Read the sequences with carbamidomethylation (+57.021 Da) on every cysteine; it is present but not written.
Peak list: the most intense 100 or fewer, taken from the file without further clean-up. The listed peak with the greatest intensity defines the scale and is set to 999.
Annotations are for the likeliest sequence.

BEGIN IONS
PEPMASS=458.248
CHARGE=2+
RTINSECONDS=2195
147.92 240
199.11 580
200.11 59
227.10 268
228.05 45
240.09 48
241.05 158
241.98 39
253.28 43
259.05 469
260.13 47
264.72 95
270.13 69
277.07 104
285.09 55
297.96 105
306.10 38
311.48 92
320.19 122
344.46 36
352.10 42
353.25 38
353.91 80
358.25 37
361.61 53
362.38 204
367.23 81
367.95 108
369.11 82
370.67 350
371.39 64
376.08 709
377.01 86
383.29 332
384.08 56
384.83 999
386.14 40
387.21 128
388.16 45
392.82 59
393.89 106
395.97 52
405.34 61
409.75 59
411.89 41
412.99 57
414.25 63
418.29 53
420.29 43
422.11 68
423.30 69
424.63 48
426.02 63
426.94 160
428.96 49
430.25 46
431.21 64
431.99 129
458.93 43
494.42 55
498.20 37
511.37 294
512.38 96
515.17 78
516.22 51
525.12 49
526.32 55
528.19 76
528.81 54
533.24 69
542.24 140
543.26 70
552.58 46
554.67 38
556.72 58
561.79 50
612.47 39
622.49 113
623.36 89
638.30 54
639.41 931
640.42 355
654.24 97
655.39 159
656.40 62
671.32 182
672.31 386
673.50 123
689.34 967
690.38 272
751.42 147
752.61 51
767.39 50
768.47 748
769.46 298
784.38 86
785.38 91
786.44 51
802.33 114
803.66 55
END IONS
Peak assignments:
| m/z | ion |
|---|---|
| 277.07 | y2 +EE |
| 533.24 | y4 +QQ |
| 689.34 | y5 +R |
| 802.33 | y6 +L |
| 227.10 | b2 +LL |
| 383.29 | b3 +R |
| 511.37 | b4 +Q |
| 639.41 | b5 +Q |
| 768.47 | b6 +E |
| 384.83 | b6^2 |
| 387.21 | y3-H2O |
| 671.32 | y5-H2O |
| 672.31 | y5-NH3 |
| 784.38 | y6-H2O |
| 785.38 | y6-NH3 |
| 494.42 | b4-NH3 |
| 751.42 | b6-NH3 |
| 199.11 | a2 |
| 512.38 | b4 isotope |
| 640.42 | b5 isotope |
| 673.50 | y5-NH3 isotope |
| 690.38 | y5 isotope |
| 752.61 | b6-NH3 isotope |
| 769.46 | b6 isotope |
| 786.44 | y6-NH3 isotope |
Sequence: LLRQQEE (98%)
Mods: none
Molecular formula: C38H66N12O14
Intensity explained: 54%
Bond coverage: 6 of 6
Protein: Negative cofactor 2 complex subunit beta (ncb2, O14348)
Location: 118-124
Species: Schizosaccharomyces pombe
Order not shown by the fragments: none

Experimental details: Material from Schizosaccharomyces pombe OY26 was analysed. Protease used: Glu-C. Peptides were fragmented with CID and the spectra were recorded on LTQ Orbitrap Elite. MS2 resolution: low (0.5 m/z tolerance).